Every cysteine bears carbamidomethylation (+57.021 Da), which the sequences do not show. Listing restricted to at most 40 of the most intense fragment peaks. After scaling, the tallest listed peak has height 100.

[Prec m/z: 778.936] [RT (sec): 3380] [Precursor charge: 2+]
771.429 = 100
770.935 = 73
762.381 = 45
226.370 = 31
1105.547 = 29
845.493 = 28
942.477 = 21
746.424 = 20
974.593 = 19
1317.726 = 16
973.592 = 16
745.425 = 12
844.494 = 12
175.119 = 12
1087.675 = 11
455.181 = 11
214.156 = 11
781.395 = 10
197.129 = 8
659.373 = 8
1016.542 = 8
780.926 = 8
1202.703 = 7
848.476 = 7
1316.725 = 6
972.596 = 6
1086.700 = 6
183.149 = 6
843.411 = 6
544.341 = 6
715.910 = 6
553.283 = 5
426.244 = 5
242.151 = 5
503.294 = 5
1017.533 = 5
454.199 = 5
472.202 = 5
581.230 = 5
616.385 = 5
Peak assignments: 175.119 y1; 503.294 y4; 616.385 y5; 745.425 y6; 844.494 y7; 972.596 y8; 242.151 b2; 472.202 b4; 454.199 b4-H2O; 455.181 b4-NH3; 214.156 a2
Best hit: QLDDLKVELSQLR, probability 0.90
Modified residues: none
Formula: C67H117N19O23
Theoretical neutral mass: 1555.8570 Da
Share of listed intensity explained: 15%
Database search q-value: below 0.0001
Protein's organism: Homo sapiens
Order taken from the database: Q1-L2, S10-L12

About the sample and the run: The material is from Homo sapiens. Experimental condition: strain: MCF7; material: cells; extract: pan-14-3-3 immunoprecipitation. For digestion, trypsin was used. Instrument = Orbitrap Exploris 480; fragmentation = HCD.